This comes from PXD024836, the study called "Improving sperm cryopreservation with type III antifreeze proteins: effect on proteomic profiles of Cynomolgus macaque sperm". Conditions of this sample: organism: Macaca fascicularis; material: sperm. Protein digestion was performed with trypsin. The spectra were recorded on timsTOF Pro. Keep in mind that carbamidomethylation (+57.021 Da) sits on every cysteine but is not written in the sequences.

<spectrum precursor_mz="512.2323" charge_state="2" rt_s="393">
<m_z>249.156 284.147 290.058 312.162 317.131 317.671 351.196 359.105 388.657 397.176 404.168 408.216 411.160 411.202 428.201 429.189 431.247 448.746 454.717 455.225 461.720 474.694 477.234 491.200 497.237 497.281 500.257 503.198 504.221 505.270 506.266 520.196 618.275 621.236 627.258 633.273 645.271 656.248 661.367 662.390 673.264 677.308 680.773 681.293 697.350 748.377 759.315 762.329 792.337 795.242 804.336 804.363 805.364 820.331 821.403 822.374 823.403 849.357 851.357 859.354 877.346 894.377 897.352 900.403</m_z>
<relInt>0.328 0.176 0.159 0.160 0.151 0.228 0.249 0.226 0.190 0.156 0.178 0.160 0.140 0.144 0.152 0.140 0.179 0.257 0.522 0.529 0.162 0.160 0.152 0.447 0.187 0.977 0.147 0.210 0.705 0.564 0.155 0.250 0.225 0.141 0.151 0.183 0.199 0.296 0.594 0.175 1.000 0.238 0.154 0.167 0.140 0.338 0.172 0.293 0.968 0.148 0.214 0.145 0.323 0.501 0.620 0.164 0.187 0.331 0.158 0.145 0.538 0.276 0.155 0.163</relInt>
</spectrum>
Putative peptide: DSCRPGFGK
P(correct): 99%
Mods: only the fixed ones | Monoisotopic mass: 1022.4604 Da | Error: -10.1 ppm | Explained intensity: 37% | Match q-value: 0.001 | Order taken from the database: none
Fragment matches:
ion	m/z
y3	351.196
int(SCR)	404.168
y4	408.216
y7++	411.202
y8++	454.717
y5	505.270
a6	645.271
y6	661.367
b6	673.264
a7	792.337
y7-NH3	804.363
b7	820.331
y7	821.403
a8	849.357
b8	877.346